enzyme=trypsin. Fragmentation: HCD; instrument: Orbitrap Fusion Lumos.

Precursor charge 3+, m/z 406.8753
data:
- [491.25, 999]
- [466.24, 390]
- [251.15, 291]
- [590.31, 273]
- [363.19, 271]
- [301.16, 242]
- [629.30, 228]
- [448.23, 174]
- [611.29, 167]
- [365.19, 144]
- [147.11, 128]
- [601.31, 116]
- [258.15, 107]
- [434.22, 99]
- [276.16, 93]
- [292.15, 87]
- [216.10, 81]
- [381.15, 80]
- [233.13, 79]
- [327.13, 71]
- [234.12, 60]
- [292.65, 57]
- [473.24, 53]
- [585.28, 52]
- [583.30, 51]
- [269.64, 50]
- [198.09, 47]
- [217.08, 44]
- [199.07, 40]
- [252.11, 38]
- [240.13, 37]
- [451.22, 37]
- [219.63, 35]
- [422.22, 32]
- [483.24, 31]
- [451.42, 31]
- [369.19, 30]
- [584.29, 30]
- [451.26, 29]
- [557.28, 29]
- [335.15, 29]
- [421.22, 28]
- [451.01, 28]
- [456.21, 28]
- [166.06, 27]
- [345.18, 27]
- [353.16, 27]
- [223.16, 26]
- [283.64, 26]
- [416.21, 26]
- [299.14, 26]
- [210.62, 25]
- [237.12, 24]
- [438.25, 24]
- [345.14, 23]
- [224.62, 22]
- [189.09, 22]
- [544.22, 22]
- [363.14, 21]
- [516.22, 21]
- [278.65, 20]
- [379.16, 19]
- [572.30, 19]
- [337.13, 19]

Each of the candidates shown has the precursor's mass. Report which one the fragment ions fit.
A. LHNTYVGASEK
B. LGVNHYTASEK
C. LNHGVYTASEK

A, sequence LHNTYVGASEK. Ion types: b and y; matched: 10 for A, 4 for B and 6 for C.

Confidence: 0.99
Assignments: 491.25 -> y(5), 466.24 -> b(4), 251.15 -> b(2), 590.31 -> y(6), 363.19 -> y(3), 629.30 -> b(5), 448.23 -> b(4)-H2O, 611.29 -> b(5)-H2O, 365.19 -> b(3), 147.11 -> y(1), 601.31 -> a(5), 258.15 -> y(2)-H2O, 434.22 -> y(4), 276.16 -> y(2), 216.10 -> int(NT), 473.24 -> y(5)-H2O, 198.09 -> int(NT-H2O), 217.08 -> int(SE), 199.07 -> int(SE-H2O), 252.11 -> int(HN), 335.15 -> int(HNT-H2O), 345.18 -> y(3)-H2O, 353.16 -> int(HNT), 223.16 -> a(2), 416.21 -> y(4)-H2O, 237.12 -> y(5)-H2O 2+, 438.25 -> a(4), 345.14 -> int(GASE), 224.62 -> b(4)-H2O 2+, 189.09 -> int(SE-CO), 516.22 -> int(HNTY), 379.16 -> int(NTY), 572.30 -> y(6)-H2O